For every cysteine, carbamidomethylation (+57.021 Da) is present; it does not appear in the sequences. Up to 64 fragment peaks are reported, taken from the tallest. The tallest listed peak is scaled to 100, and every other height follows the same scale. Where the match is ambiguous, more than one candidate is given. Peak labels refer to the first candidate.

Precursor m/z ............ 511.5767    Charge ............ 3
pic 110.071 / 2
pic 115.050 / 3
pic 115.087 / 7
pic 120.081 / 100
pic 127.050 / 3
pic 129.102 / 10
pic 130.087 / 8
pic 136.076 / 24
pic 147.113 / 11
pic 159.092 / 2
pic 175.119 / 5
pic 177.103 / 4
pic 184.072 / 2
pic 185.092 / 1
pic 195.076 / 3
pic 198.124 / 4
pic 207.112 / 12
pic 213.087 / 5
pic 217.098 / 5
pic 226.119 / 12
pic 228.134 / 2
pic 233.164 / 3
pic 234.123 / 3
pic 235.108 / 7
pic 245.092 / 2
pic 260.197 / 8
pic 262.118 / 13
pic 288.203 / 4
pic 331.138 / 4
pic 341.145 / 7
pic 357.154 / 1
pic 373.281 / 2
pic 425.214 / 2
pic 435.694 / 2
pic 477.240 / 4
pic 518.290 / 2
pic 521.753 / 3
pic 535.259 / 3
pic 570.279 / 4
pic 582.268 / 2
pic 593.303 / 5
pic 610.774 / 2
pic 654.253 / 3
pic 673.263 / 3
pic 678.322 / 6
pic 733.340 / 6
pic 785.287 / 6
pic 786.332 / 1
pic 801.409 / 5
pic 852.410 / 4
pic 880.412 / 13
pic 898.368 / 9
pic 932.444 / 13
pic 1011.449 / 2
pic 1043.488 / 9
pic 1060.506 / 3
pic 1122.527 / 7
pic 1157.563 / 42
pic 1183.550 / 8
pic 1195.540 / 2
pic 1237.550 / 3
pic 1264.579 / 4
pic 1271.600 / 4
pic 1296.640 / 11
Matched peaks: 147.113 is y1 +K; 260.197 is y2 +I; 373.281 is y3 +I; 801.409 is y6 +CHM; 932.444 is y7 +M; 1060.506 is y8 +Q; 1157.563 is y9 +P; 1271.600 is y10 +N; 115.050 is b2 +GG; 262.118 is b3 +F; 129.102 is y1-H2O; 130.087 is y1-NH3; 1043.488 is y8-NH3; 234.123 is a3; 198.124 is int(PQ-CO); 226.119 is int(PQ); 785.287 is int(PQMCHM); 110.071 is immonium H; 120.081 is immonium F
Assignment: GGFNPQMCHMIIK
Confidence: very high, 99%
Modified residues: only the fixed ones; Elemental formula: C66H105N19O17S3; Calculated mass: 1531.7098 Da; Share of listed intensity explained: 54%; Bonds covered: 9 of 12; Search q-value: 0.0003; Source protein: Uncharacterized protein (NEMVEDRAFT_v1g236715, A7RX67); Position in protein: 273-285; Order not fixed by the main ion series: C8-M10

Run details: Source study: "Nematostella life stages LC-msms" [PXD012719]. This one is from Nematostella vectensis. The sample was digested using trypsin. Data acquired on Q Exactive. Fragments with a clear isotope pattern were recalculated as singly charged ions.